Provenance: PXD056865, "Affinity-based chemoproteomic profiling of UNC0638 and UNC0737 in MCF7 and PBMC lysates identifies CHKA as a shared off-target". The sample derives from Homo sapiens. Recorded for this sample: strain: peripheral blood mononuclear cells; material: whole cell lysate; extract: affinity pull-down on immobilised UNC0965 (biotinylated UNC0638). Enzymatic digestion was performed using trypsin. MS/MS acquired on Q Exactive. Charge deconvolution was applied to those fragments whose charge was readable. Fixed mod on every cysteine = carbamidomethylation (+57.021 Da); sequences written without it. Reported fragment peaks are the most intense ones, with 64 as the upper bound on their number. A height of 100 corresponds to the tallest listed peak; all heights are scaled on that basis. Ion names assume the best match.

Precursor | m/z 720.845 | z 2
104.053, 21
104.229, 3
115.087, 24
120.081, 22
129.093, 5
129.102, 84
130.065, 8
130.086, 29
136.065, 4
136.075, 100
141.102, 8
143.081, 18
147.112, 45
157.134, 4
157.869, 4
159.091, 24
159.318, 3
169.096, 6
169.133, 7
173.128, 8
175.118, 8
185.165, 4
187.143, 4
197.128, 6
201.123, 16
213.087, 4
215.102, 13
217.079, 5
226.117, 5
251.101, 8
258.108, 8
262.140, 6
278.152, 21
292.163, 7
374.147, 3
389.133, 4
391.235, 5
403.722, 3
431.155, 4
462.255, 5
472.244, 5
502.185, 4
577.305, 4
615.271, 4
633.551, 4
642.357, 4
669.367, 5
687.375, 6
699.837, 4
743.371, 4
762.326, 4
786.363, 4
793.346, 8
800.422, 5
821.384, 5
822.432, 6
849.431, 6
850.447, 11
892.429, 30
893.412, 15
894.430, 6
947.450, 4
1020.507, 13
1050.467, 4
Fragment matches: imm(M) 104.053, a1 115.087, y1-H2O 129.102, y1-NH3 130.086, imm(Y) 136.075, b1 143.081, y1 147.112, imm(W) 159.091, b2 258.108, y2 278.152, int YK 292.163, y3 391.235, int DEW 431.155, y4 577.305, y6 821.384, y7 892.429, y8 1020.507
Peptide call: [Carbamyl]-VDYKADEWLMK (confidence 85%)
Modifications: carbamylation on the N-terminus
Molecular formula: C65H97N15O20S
Bond coverage: 9 of 10
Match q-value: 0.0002